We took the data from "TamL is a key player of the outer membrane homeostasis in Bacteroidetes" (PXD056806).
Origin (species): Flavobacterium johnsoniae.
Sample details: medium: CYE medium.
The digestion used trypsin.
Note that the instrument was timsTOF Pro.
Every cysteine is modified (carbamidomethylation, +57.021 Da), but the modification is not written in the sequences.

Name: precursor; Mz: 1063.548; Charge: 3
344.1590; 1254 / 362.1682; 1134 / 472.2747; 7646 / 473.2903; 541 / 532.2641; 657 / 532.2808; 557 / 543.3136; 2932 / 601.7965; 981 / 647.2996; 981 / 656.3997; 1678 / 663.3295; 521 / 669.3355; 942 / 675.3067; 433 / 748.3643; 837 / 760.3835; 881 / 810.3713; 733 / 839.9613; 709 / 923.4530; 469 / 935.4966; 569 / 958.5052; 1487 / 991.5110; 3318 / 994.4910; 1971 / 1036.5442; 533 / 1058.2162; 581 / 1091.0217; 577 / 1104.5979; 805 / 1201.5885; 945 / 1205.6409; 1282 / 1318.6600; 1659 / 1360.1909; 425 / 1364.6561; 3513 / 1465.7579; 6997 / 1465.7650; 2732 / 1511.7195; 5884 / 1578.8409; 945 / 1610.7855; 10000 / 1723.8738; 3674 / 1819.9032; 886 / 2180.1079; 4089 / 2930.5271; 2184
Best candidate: LGASALM(+15.99)QGLADGYFVLPYTIGDYLAPDIK, strong, 90%
Calculated mass: 3187.6151 Da
Intensity explained: 75%
Interpreted peaks:
1610.79	b16
472.27	y4
1465.76	y13
1511.72	b15
2180.11	b21-H2O
1723.87	b17
1364.66	b14
991.51	y9
543.31	y5
656.40	y6
958.51	b10
1205.64	y11
344.16	int PYT-H2O
362.17	int PYT
647.30	int PYTIGD
1201.59	b13
1578.84	y14
1104.60	y10
532.28	int PYTIG